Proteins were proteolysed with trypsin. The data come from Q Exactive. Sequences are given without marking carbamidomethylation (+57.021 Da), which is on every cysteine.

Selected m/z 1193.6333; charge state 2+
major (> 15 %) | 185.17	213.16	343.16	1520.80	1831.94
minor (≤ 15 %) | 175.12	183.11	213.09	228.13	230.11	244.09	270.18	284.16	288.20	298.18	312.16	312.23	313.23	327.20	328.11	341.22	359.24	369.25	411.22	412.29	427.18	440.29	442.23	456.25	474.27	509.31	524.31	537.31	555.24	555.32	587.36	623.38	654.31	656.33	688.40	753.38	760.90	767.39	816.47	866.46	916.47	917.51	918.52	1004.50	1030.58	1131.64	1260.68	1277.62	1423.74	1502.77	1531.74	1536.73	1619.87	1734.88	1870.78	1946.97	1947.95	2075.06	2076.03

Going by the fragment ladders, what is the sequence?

With a charge of 2+, the precursor at m/z 1193.6333 amounts to 2385.252 Da as a neutral molecule.

y ladder, read from the C-terminal end, beginning with water plus a proton (19.018):
y1 175.12: +156.10 = R
y2 288.20: +113.08 = L/I
y3 359.24: +71.04 = A
y4 474.27: +115.03 = D
y5 587.36: +113.09 = L/I
y6 688.40: +101.04 = T
y8 917.51: +229.11 = a gap that could be Q + T
y9 1030.58: +113.07 = L/I
y10 1131.64: +101.06 = T
y11 1260.68: +129.04 = E
y12 1423.74: +163.06 = Y
y13 1520.80: +97.06 = P
y14 1619.87: +99.07 = V
y15 1734.88: +115.01 = D
y16 1831.94: +97.06 = P
y17 1946.97: +115.03 = D
From the final y ion to the full peptide (MH+): 439.29 = a gap (residues unknown)

Here is the b series, read from the N-terminus and starting from a proton (1.007):
b2 213.16: +212.15 = a gap that could be L/I + V
b3 312.23: +99.07 = V
b4 369.25: +57.02 = G
b5 440.29: +71.04 = A
b6 555.32: +115.03 = D
b8 767.39: +212.07 = a gap that could be D + P
b9 866.46: +99.07 = V

Result: <gap 212.15>VGADPDVPYETL<gap 229.11>TLDALR, incomplete where a mass is shown. Any L could be I.

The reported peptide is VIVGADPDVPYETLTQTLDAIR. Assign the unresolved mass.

212.15 Da is VI, whose residues add up to 212.152.
229.11 Da is TQ, whose residues add up to 229.106.
The peptide's calculated mass is 2385.243 Da.

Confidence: 0.99
Peak annotations: y13 = 1520.80, int. VGAD = 343.16, y16 = 1831.94, b2 = 213.16, a2 = 185.17, y3 = 359.24, b6 = 555.32, int. DP = 213.09, int. PDV = 312.16, y8 = 917.51, y14 = 1619.87, y10 = 1131.64, b9 = 866.46, y1 = 175.12, int. VGA = 228.13, y17 = 1946.97, b3 = 312.23, int. DPD = 328.11, b8 = 767.39, y6 = 688.40, int. IVGA = 341.22, int. DPDV = 427.18, y4 = 474.27, y11 = 1260.68, y9 = 1030.58, y13^2+ = 760.90, y15 = 1734.88, b5 = 440.29, b4 = 369.25, y13-H2O = 1502.77, int. GAD = 244.09, y2 = 288.20, a5 = 412.29, y12 = 1423.74, y5 = 587.36, int. IVG = 270.18, int. TQ = 230.11, b6-H2O = 537.31